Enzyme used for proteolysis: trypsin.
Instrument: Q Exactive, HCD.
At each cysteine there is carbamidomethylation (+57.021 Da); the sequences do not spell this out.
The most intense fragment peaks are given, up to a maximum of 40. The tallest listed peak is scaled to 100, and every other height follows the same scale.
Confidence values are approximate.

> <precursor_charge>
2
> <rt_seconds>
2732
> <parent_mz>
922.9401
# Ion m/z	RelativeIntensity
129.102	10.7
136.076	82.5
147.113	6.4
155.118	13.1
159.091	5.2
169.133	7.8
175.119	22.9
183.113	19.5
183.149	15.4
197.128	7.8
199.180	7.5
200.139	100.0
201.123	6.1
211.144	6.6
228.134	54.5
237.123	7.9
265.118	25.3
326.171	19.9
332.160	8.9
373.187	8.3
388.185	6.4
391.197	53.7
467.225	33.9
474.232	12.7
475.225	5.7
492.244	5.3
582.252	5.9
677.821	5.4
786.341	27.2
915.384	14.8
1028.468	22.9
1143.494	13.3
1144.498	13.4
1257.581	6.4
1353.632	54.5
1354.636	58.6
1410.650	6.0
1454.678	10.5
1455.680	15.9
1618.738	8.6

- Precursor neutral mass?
  From (m/z − 1.00728) × 2 we get 1843.866 Da.

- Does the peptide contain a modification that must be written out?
  Modifications to report: none.

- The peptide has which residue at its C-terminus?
  R, that is, arginine.

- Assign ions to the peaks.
  175.119 (y1 +R), 467.225 (y3 +YE), 582.252 (y4 +D), 786.341 (y6 +GF), 915.384 (y7 +E), 1028.468 (y8 +L), 1143.494 (y9 +D), 1353.632 (y11 +PL), 1454.678 (y12 +T), 228.134 (b2 +NL), 391.197 (b3 +Y), 492.244 (b4 +T), 373.187 (b3-H2O), 474.232 (b4-H2O), 200.139 (a2), 183.149 (int(PL-CO)), 211.144 (int(PL)), 237.123 (int(YT-CO)), 265.118 (int(YT)), 326.171 (int(PLD)), 136.076 (imm(Y)), 1144.498 (y9 isotope), 1354.636 (y11 isotope), 1455.680 (y12 isotope)

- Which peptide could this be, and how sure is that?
  NLYTPLDLEGFDYER, 0.99

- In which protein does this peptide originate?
  Methylmalonyl-CoA mutase (Dia5BBH33_14380, A0A8D4UV13, Dialister hominis), residues 34 to 48.

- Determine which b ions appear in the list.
  b2, b3 and b4.

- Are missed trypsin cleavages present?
  No site was missed.

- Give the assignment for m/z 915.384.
  For m/z 915.384, the assignment is y7: the last 7 residues (EGFDYER), charge 1+.